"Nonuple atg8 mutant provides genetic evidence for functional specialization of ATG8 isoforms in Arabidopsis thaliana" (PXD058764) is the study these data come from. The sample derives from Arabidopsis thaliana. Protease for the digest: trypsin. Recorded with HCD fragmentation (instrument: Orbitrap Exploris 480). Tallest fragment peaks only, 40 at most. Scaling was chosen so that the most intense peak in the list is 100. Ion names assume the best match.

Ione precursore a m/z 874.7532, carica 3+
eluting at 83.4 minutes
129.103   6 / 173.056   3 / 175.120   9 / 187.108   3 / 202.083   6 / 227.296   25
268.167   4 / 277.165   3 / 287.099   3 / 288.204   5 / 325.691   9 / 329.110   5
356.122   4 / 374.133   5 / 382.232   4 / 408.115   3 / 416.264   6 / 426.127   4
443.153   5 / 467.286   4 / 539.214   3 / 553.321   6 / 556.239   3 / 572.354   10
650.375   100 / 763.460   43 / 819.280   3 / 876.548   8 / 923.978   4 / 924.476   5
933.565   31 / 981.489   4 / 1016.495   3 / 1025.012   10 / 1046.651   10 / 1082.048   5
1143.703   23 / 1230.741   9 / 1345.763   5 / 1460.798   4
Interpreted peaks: {"b2": 173.056, "y1": 175.120, "internal NS": 202.083, "internal PLG": 268.167, "y4^2": 277.165, "b3": 287.099, "y2": 288.204, "y5^2": 325.691, "b4-H2O": 356.122, "b4": 374.133, "y6^2": 382.232, "y3": 416.264, "b5-H2O": 443.153, "y8^2": 467.286, "y4": 553.321, "b6-H2O": 556.239, "y10^2": 572.354, "y5": 650.375, "y6": 763.460, "y7": 876.548, "y17^2": 923.978, "y17^2 iso1": 924.476, "y8": 933.565, "y18^2": 981.489, "y19-NH3^2": 1016.495, "y19^2": 1025.012, "y9": 1046.651, "y10": 1143.703, "y11": 1230.741, "y12": 1345.763, "y13": 1460.798}
Potential peptides: {"GDNSSLSN[Deamidated]TGNNDDSPLGILPHQIR": "60%", "GDNSSLSNTGNN[Deamidated]DDSPLGILPHQIR": "25%", "GDNSSLSNTGN[Deamidated]NDDSPLGILPHQIR": "15%"}
Positional isomers that this scan does not fully resolve.
Precursor neutral mass: 2621.238 Da